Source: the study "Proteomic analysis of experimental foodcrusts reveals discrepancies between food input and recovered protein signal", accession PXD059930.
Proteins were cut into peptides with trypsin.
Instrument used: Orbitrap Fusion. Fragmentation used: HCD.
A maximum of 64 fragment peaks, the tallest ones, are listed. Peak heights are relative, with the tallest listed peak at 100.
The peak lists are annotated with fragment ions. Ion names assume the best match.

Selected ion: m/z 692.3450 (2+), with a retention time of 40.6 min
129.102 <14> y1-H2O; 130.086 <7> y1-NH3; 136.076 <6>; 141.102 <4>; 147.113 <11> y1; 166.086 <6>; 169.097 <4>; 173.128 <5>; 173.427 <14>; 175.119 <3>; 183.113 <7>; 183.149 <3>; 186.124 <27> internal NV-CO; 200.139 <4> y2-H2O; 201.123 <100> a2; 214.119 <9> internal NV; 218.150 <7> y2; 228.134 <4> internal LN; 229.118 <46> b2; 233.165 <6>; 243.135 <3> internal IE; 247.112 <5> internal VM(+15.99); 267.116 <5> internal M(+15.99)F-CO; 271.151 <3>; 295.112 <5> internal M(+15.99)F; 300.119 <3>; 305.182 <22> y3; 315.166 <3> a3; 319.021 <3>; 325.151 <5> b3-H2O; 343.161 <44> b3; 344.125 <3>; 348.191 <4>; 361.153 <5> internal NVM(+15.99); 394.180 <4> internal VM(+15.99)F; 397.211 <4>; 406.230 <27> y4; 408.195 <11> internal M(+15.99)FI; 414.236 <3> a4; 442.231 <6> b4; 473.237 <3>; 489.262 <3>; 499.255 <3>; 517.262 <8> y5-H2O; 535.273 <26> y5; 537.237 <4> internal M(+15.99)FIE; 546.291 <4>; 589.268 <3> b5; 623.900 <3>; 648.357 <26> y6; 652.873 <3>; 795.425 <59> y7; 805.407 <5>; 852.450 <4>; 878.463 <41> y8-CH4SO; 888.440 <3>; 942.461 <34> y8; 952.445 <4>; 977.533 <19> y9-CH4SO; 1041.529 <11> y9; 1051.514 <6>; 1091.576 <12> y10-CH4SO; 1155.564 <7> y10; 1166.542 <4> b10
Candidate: DLNVM(+15.99)FIETSAK
Probability correct: 99%
Modified residues: oxidation on M5
Chemical formula: C60H98N14O21S
Theoretical neutral mass: 1382.6752 Da
Mass error: +0.2 ppm
Matched intensity: 84%
Backbone bonds with an ion: 10 of 11
Protein match: Uncharacterized protein (BVRB_5g105780, A0A0J8CI10)
Protein positions: 143-154